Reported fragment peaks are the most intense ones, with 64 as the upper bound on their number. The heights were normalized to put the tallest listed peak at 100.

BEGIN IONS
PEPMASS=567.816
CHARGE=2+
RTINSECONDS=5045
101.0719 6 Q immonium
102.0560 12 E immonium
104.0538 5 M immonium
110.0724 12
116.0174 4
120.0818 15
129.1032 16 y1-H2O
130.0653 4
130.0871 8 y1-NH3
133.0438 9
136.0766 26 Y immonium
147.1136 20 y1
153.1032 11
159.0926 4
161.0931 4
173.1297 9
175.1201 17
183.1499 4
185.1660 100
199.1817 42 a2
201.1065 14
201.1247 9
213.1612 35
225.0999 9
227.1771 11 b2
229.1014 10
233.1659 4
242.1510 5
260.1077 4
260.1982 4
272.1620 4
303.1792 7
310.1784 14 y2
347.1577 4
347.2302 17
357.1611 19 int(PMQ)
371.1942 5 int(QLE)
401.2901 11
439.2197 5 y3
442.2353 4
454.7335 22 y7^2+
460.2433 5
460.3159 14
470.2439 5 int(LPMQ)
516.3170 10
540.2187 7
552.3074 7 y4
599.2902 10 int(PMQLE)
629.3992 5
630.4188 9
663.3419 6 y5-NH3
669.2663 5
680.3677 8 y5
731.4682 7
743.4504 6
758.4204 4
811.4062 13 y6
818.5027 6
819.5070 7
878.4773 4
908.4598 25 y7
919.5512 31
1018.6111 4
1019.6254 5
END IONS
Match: ILPMQLEYK
Estimated confidence: high, 99%
Chemical formula: C53H87N11O14S
Monoisotopic mass: 1133.6155 Da
Explained intensity: 38%
Stretches of unproven order: none
Apparently also in the isolation window: IVTSTGILSLK/2 at m/z 566.36, with b2 213.1612, y2 260.1982, y3 347.2302, y4 460.3159, y6 630.4188, y7 731.4682, y8 818.5027, y9 919.5512

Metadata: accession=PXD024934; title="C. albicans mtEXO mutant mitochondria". Organism(s): Candida albicans. Recorded for this sample: material: isolated mitochondria; extract: FASP trypsin digest. Proteins were cut into peptides with trypsin. Acquisition details: instrument LTQ Orbitrap Elite, fragmentation HCD.